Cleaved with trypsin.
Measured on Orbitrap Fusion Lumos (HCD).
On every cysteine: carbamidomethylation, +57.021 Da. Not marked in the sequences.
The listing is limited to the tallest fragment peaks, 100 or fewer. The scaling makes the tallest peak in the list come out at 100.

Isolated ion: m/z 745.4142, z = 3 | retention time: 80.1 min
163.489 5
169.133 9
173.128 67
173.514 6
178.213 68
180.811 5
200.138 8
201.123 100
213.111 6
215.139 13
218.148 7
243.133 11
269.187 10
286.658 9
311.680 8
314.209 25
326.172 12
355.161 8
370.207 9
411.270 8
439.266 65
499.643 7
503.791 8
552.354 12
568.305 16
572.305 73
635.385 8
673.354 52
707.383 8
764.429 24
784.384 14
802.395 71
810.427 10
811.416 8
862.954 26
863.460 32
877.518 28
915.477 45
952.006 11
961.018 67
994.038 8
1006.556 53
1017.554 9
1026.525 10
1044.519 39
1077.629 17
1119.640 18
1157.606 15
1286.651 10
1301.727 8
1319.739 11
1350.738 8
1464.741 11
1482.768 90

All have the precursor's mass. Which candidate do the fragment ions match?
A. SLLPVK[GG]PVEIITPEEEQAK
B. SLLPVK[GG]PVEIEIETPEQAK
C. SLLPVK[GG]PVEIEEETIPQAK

B, which is SLLPVK[GG]PVEIEIETPEQAK. Matched b and y ions stand at 11 for A, 17 for B and 13 for C.

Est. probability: 99%
Peak annotations: [(201.12, "b2"), (1482.77, "y13"), (572.31, "y5"), (802.40, "y7"), (173.13, "a2"), (961.02, "y16^2"), (439.27, "internal-PVK[GG]"), (673.35, "y6"), (915.48, "y8"), (1044.52, "y9"), (863.46, "y14^2 13C"), (862.95, "y14^2"), (314.21, "b3"), (764.43, "internal-PVK[GG]PVE"), (1077.63, "b9"), (568.31, "internal-K[GG]PVE"), (1157.61, "y10"), (784.38, "y7-18"), (215.14, "internal-EI-28"), (326.17, "internal-PVE"), (552.35, "internal-LPVK[GG]"), (952.01, "y16-18^2"), (1464.74, "y13-18"), (243.13, "internal-EI"), (1319.74, "b11"), (1026.53, "y9-18"), (1286.65, "y11"), (286.66, "y5^2"), (1017.55, "y17^2"), (355.16, "internal-PEQ"), (635.39, "internal-PVK[GG]PV"), (1301.73, "b11-18"), (200.14, "y2-18"), (218.15, "y2")]